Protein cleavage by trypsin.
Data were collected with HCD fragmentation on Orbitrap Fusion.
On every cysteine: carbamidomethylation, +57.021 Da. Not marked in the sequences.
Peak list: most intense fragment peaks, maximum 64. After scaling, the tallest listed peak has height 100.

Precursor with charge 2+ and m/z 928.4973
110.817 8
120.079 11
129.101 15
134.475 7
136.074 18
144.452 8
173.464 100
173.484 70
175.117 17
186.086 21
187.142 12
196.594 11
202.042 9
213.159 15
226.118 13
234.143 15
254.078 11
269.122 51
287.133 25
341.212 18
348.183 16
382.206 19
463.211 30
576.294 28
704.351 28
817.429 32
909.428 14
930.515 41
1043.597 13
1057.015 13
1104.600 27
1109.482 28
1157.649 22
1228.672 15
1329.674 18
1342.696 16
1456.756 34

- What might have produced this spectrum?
  NATINNANILLQIDNSK (99%)

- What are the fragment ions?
  129.10 = y1-H2O; 186.09 = b2; 234.14 = y2; 269.12 = b3-H2O; 287.13 = b3; 341.21 = NIL internal; 348.18 = y3; 382.21 = b4-H2O; 463.21 = y4; 576.29 = y5; 704.35 = y6; 817.43 = y7; 909.43 = b9-NH3; 930.52 = y8; 1043.60 = y9; 1157.65 = y10; 1228.67 = y11; 1456.76 = y13

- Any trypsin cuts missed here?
  Zero.

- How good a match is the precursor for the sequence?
  The theoretical m/z is 928.4972, which gives an error of +0.1 ppm.